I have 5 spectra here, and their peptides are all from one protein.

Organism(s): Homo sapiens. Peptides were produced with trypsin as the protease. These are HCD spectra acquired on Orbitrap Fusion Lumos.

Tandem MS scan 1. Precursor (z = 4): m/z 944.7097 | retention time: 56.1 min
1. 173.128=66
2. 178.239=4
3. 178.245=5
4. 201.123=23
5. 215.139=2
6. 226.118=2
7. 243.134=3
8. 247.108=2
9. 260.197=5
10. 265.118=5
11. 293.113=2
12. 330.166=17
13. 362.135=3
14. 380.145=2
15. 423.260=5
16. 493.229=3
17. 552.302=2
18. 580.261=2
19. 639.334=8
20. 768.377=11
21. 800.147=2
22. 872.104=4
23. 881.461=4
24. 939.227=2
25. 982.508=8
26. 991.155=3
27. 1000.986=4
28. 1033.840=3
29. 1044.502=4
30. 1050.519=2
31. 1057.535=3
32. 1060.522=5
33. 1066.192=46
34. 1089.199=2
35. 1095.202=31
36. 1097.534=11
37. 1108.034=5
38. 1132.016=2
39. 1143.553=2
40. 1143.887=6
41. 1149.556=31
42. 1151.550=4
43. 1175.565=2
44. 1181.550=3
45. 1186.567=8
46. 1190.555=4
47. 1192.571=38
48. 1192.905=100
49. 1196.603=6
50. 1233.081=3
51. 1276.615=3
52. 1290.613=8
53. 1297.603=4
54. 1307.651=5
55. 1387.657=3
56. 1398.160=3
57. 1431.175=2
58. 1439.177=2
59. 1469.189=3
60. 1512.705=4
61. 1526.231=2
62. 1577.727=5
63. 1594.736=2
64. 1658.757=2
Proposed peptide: SIEYSPQLEDAGSREFREVSEAVVDTLESEYLK
Chance of being right: 0.99
Fragment assignments:
260.197: y2 +LK
423.260: y3 +Y
552.302: y4 +E
639.334: y5 +S
768.377: y6 +E
881.461: y7 +L
982.508: y8 +T
1097.534: y9 +D
1196.603: y10 +V
1057.535: y18++
1307.651: y23++
872.104: y23+++
991.155: y26+++ +LED
1033.840: y27+++ +Q
1066.192: y28+++ +P
1095.202: y29+++ +S
1149.556: y30+++ +Y
1192.571: y31+++ +E
201.123: b2 +SI
330.166: b3 +E
493.229: b4 +Y
580.261: b5 +S
1290.613: b23++
1439.177: b26-H2O++
173.128: a2
215.139: int TL
226.118: int PQ
243.134: int IE
265.118: int EY-CO
293.113: int EY
362.135: int EYS-H2O
380.145: int EYS
1192.905: y31+++ M+1

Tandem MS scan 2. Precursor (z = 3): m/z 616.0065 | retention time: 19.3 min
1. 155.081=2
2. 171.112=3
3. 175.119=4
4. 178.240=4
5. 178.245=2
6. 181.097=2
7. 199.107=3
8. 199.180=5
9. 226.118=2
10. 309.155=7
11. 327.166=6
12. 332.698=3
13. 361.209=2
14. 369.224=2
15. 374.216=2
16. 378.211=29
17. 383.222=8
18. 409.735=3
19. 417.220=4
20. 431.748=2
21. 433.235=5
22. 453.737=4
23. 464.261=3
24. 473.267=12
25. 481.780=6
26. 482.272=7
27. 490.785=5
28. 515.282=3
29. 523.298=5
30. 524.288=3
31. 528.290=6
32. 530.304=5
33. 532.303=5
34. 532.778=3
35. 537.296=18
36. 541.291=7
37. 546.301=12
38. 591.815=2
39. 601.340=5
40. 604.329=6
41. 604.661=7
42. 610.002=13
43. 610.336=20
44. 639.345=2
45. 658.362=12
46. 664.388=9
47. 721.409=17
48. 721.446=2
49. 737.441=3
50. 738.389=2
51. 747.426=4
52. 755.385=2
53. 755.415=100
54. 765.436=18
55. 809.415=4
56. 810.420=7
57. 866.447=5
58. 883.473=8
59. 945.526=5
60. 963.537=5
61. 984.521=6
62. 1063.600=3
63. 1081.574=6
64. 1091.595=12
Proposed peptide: LLSRGHTPTQPGALNQR
Chance of being right: 0.99
Fragment assignments:
175.119: y1 +R
417.220: y3 +NQ
530.304: y4 +L
601.340: y5 +A
658.362: y6 +G
755.415: y7 +P
378.211: y7++
883.473: y8 +Q
984.521: y9 +T
1081.574: y10 +P
541.291: y10++
591.815: y11++ +T
810.420: y15++
664.388: b6
332.698: b6++
765.436: b7 +T
383.222: b7++
431.748: b8++ +P
963.537: b9 +T
482.272: b9++
1091.595: b10 +Q
546.301: b10++
738.389: y7-NH3
866.447: y8-NH3
532.778: y10-NH3++
747.426: b7-H2O
374.216: b7-H2O++
945.526: b9-H2O
473.267: b9-H2O++
537.296: b10-H2O++
199.180: a2
737.441: a7
1063.600: a10
610.002: precursor-H2O+++
610.336: precursor-NH3+++
155.081: int PG
171.112: int TP-CO
181.097: int TP-H2O
199.107: int TP
226.118: int QP
309.155: int PTQ-H2O
327.166: int PTQ

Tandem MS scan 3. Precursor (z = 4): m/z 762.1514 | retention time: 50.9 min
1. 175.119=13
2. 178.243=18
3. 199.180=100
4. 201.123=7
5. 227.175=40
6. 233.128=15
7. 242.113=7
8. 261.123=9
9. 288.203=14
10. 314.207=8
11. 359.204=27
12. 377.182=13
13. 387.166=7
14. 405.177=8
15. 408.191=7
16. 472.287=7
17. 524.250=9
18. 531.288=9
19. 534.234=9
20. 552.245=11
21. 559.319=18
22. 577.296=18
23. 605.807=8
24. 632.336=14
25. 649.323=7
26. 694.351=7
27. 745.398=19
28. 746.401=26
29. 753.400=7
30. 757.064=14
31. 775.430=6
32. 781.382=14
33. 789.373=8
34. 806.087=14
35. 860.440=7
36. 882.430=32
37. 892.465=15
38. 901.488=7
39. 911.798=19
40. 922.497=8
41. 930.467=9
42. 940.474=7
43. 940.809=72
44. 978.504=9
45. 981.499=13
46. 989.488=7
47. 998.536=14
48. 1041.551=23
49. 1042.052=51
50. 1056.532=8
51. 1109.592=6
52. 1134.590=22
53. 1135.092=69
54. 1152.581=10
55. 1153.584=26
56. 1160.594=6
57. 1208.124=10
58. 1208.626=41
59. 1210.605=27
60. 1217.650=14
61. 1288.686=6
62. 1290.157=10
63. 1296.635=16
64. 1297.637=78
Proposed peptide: LLSGPYFWSLPSRFLGDKVTSYGGELR
Chance of being right: 0.99
Fragment assignments:
175.119: y1 +R
288.203: y2 +L
531.288: y5 +GGE
694.351: y6 +Y
781.382: y7 +S
882.430: y8 +T
981.499: y9 +V
1109.592: y10 +K
1041.551: y19++
1134.590: y20++ +W
1208.124: y21++ +F
892.465: y23+++ +PY
940.474: y25+++ +SG
227.175: b2 +LL
314.207: b3 +S
199.180: a2
242.113: int SGP
405.177: int SGPY
408.191: int PYF
1042.052: y19++ M+1

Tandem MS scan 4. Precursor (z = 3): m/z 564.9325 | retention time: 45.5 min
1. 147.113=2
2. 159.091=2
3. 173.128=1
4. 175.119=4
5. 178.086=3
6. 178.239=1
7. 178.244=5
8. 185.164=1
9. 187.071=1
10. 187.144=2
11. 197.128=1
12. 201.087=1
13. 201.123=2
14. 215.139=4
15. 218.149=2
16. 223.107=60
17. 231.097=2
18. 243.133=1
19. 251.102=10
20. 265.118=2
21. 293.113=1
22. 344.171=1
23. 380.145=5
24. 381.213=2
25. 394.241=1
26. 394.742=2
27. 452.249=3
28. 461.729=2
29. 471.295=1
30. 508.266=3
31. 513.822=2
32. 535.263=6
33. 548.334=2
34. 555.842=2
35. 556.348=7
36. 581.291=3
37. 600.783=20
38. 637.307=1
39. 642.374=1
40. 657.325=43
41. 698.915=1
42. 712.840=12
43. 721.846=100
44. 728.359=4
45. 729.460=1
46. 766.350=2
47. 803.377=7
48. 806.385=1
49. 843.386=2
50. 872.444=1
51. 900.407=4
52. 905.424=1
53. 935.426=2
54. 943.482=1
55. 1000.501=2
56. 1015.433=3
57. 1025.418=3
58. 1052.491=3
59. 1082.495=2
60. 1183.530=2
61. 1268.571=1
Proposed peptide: SYEIMFREEFWR
Chance of being right: 0.99
Fragment assignments:
175.119: y1 +R
508.266: y3 +FW
637.307: y4 +E
766.350: y5 +E
461.729: y6++ +R
535.263: y7++ +F
600.783: y8++ +M
657.325: y9++ +I
721.846: y10++ +E
803.377: y11++ +Y
251.102: b2 +SY
380.145: b3 +E
344.171: y2-NH3
905.424: y6-NH3
1052.491: y7-NH3
1183.530: y8-NH3
712.840: y10-H2O++
223.107: a2
215.139: int EI-CO
243.133: int EI
265.118: int YE-CO
293.113: int YE
159.091: immonium W

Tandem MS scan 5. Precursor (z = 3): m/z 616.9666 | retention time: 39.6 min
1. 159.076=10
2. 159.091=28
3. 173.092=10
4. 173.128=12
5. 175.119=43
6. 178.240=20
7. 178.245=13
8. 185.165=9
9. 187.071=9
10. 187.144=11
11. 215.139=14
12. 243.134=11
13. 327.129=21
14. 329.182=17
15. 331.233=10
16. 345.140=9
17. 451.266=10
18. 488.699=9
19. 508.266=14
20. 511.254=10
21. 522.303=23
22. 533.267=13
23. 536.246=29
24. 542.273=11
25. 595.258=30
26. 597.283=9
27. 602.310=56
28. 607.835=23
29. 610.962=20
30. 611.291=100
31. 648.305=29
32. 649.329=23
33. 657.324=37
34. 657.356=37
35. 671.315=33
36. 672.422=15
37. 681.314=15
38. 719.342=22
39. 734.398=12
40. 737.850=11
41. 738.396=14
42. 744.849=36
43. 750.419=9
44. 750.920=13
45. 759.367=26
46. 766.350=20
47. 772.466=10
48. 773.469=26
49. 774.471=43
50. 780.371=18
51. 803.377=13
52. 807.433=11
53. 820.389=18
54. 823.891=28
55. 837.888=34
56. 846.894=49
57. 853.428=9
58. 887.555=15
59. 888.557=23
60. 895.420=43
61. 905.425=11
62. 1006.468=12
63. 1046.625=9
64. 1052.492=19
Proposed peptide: RSYEIMFREEFWR
Chance of being right: 0.99
Fragment assignments:
175.119: y1 +R
508.266: y3 +FW
766.350: y5 +EE
657.324: y9++
803.377: y11++ +YE
846.894: y12++ +S
536.246: b4
649.329: b5 +I
780.371: b6 +M
542.273: b8++ +FR
671.315: b10++ +EE
744.849: b11++ +F
837.888: b12++ +W
905.425: y6-NH3
1052.492: y7-NH3
533.267: b8-H2O++
610.962: precursor-H2O+++
611.291: precursor-NH3+++
215.139: int EI-CO
243.134: int EI
159.091: immonium W

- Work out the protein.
  Basement membrane-specific heparan sulfate proteoglycan core protein (HSPG2, P98160).